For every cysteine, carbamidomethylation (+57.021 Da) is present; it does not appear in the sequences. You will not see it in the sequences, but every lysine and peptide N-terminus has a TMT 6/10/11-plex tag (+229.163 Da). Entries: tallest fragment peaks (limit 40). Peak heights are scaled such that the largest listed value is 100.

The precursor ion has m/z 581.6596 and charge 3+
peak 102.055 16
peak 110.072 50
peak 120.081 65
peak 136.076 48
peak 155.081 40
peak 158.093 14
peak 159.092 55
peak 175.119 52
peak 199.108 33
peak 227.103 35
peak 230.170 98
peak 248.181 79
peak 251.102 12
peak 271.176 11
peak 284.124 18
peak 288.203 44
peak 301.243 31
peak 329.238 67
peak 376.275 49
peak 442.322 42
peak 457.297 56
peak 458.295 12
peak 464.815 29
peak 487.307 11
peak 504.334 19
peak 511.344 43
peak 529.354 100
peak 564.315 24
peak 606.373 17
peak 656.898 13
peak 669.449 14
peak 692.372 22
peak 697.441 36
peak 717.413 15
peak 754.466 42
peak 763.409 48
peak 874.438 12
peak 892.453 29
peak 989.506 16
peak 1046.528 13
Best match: VLSPAGPEAQFELR [99%]
Modified residues: only the fixed ones | Theoretical neutral mass: 1741.9566 Da | From protein: Alpha-1B-glycoprotein (A1BG, Q2KJF1) | Protein positions: 357-370 | Neutral mass: 1741.957 Da
Ions assigned:
peak 102.055 16 [immonium E]
peak 110.072 50 [?]
peak 120.081 65 [immonium F]
peak 136.076 48 [?]
peak 155.081 40 [int(GP)]
peak 158.093 14 [y1-NH3]
peak 159.092 55 [?]
peak 175.119 52 [y1]
peak 199.108 33 [int(PE-CO)]
peak 227.103 35 [int(PE)]
peak 230.170 98 [cleaved tag]
peak 248.181 79 [?]
peak 251.102 12 [?]
peak 271.176 11 [y2-NH3]
peak 284.124 18 [int(GPE)]
peak 288.203 44 [y2]
peak 301.243 31 [a1]
peak 329.238 67 [b1]
peak 376.275 49 [?]
peak 442.322 42 [b2]
peak 457.297 56 [?]
peak 458.295 12 [?]
peak 464.815 29 [?]
peak 487.307 11 [?]
peak 504.334 19 [?]
peak 511.344 43 [b3-H2O]
peak 529.354 100 [b3]
peak 564.315 24 [y4]
peak 606.373 17 [?]
peak 656.898 13 [?]
peak 669.449 14 [a5]
peak 692.372 22 [y5]
peak 697.441 36 [b5]
peak 717.413 15 [?]
peak 754.466 42 [b6]
peak 763.409 48 [y6]
peak 874.438 12 [y7-H2O]
peak 892.453 29 [y7]
peak 989.506 16 [y8]
peak 1046.528 13 [y9]

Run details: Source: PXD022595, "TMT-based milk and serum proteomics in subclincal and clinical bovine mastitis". This one is from Bos taurus. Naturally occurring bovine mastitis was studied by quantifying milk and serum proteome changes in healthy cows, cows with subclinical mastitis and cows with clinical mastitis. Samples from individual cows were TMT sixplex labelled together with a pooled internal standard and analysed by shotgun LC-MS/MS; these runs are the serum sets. Experimental condition: material: serum. Protein cleavage by trypsin. Data acquired on Q Exactive.